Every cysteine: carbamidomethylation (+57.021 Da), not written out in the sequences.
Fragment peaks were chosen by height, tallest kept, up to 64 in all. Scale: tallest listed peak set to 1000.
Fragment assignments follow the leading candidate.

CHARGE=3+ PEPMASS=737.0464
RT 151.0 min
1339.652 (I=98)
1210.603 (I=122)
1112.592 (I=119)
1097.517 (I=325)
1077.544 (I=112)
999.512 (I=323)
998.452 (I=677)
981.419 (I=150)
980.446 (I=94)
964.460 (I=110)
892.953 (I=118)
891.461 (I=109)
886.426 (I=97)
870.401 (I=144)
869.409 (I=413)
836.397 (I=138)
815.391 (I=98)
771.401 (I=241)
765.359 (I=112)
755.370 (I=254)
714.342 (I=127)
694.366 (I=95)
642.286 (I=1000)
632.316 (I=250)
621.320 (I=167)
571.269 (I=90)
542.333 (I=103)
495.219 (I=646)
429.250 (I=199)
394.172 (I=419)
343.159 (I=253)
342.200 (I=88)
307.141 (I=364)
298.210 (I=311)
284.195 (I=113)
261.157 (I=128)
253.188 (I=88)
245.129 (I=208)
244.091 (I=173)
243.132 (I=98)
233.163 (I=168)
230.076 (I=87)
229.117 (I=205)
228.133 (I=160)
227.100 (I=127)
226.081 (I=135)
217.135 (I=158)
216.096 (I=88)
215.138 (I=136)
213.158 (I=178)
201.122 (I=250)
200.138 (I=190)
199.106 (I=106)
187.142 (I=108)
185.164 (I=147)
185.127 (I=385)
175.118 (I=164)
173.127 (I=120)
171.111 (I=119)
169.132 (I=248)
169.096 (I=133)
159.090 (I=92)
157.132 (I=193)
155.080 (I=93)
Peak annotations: {"307.141": "y2", "394.172": "y3", "495.219": "y4", "642.286": "y5", "755.370": "y6", "869.409": "y7", "998.452": "y8", "1097.517": "y9", "1210.603": "y10", "1339.652": "y11", "185.127": "b2", "298.210": "b3", "429.250": "b4", "542.333": "b5", "771.401": "b7", "999.512": "b9", "1112.592": "b10", "980.446": "y8-H2O", "981.419": "y8-NH3", "157.132": "a2", "185.164": "int LV-CO", "200.138": "int LN-CO", "201.122": "int VE-CO", "213.158": "int LV", "215.138": "int EL-CO", "216.096": "int EN-CO", "217.135": "int LM-CO", "226.081": "int EN-H2O", "228.133": "int LN", "229.117": "int VE", "230.076": "int ND", "233.163": "int IF-CO", "243.132": "int EL", "244.091": "int EN", "245.129": "int LM", "261.157": "int IF", "342.200": "int VEL", "343.159": "int LND"}
Top candidate: LALMLNDVELVENIFTSCK (99%)
Chemical formula: C97H161N23O31S2; Mass error: +0.2 ppm; Explained intensity: 74%; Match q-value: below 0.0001; Protein match: 26S proteasome non-ATPase regulatory subunit 2 (PSMD2, A0A671XJV0); Location: 264-282; Observed mass: 2208.117 Da; Stretches of unproven order: L1-A2, N6-D7, C18-K19

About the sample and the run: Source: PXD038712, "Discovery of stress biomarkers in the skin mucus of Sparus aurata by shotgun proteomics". The biological material was derived from Sparus aurata. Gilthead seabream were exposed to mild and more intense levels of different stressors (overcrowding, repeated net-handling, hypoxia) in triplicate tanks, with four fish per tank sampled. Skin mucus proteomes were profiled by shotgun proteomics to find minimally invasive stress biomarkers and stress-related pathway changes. Sample details: material: skin mucus; treatment: hypoxia. The proteins had been digested by trypsin. What were the spectra measured on? Q Exactive.